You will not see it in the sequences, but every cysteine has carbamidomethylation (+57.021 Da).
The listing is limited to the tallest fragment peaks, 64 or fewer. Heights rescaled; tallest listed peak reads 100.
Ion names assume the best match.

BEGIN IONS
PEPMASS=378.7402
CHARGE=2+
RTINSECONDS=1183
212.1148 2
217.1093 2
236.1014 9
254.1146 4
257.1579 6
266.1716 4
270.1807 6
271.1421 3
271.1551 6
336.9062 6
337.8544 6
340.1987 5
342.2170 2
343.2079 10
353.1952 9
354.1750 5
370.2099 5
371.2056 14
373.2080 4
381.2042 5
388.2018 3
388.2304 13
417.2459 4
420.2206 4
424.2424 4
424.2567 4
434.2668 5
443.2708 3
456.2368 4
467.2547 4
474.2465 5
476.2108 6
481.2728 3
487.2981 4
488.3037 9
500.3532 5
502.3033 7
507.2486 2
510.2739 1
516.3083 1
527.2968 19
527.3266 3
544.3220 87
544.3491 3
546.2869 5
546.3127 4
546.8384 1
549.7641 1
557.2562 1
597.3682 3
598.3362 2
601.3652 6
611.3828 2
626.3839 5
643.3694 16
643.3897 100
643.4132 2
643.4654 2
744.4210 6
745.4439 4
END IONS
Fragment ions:
388.2304 y3 +NVR
487.2981 y4 +V
544.3220 y5 +G
643.3897 y6 +V
270.1807 b3 +IVG
257.1579 y2-NH3
371.2056 y3-NH3
527.2968 y5-NH3
271.1421 internal GVN
370.2099 internal VGVN
Sequence: IVGVNVR (confidence 0.99)
Cleavages seen: 4 of 6
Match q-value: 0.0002
Taxon: Brucella abortus

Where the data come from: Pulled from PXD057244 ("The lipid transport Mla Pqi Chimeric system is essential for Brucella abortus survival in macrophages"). Species of origin: Brucella abortus. The digestion used trypsin. What were the spectra measured on? timsTOF Pro.